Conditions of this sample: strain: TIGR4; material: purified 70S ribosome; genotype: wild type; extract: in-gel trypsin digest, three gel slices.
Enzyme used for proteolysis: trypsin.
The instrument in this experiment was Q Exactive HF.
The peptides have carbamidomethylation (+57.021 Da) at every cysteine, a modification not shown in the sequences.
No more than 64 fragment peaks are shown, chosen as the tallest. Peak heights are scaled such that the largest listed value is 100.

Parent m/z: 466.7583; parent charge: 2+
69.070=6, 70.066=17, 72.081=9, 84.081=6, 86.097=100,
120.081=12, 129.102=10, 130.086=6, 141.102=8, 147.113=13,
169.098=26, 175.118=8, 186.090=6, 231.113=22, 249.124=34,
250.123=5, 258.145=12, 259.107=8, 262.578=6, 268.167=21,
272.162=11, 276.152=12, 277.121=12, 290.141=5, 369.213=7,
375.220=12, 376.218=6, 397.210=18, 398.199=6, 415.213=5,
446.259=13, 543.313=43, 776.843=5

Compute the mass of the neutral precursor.
931.502 Da, the result of (m/z minus 1.00728) times 2.

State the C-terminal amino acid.
K, lysine.

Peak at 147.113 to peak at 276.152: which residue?
The residue matching the gap of 129.039 is glutamate (E), residue mass 129.043.

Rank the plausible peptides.
  EFIPAVEK, high

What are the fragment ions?
147.11 = y1; 276.15 = y2; 375.22 = y3; 446.26 = y4; 543.31 = y5; 272.16 = y5²⁺; 277.12 = b2; 129.10 = y1-H2O; 130.09 = y1-NH3; 258.15 = y2-H2O; 259.11 = b2-H2O; 249.12 = a2; 141.10 = internal PA-CO; 169.10 = internal PA; 268.17 = internal PAV; 397.21 = internal PAVE; 70.07 = immonium P; 72.08 = immonium V; 84.08 = immonium K-NH3; 86.10 = immonium L/I; 120.08 = immonium F

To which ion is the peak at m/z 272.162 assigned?
You are looking at y5²⁺ at m/z 272.162, which corresponds to the last 5 residues (PAVEK), charge 2+.